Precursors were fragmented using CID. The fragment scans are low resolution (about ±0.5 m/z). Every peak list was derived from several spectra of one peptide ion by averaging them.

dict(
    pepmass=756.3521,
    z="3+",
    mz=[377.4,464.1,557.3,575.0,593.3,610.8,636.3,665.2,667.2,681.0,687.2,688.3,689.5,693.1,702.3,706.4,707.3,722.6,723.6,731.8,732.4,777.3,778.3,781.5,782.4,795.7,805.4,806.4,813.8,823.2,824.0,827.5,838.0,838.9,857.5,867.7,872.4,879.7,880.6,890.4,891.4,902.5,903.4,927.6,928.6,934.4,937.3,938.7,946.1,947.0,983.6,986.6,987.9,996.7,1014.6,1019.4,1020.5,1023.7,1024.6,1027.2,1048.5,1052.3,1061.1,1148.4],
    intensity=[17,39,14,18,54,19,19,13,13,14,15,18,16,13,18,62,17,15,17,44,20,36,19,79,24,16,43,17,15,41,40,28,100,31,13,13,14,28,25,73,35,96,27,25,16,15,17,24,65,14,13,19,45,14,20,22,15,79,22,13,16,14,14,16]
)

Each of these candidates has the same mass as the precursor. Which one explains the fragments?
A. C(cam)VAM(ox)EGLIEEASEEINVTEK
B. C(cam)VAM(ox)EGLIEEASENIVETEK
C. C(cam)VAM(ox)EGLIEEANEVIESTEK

C, namely C(cam)VAM(ox)EGLIEEANEVIESTEK. The b and y ions that match come to 7 for A, 7 for B and 12 for C.

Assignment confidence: firm
Annotation: 464.1 y(4) | 593.3 y(5) | 706.4 y(6) | 805.4 y(7) | 934.4 y(8) | 1048.5 y(9) | 777.3 b(7) | 890.4 b(8) | 1019.4 b(9) | 1148.4 b(10) | 575.0 b(10)++ | 667.2 b(12)++ | 731.8 b(13)++ | 781.5 b(14)++ | 838.0 b(15)++ | 902.5 b(16)++ | 946.1 b(17)++ | 996.7 b(18)++ | 1061.1 b(19)++ | 688.3 y(6)-H2O | 872.4 b(8)-H2O | 707.3 y(6) isotope | 778.3 b(7) isotope | 806.4 y(7) isotope | 891.4 b(8) isotope | 1020.5 b(9) isotope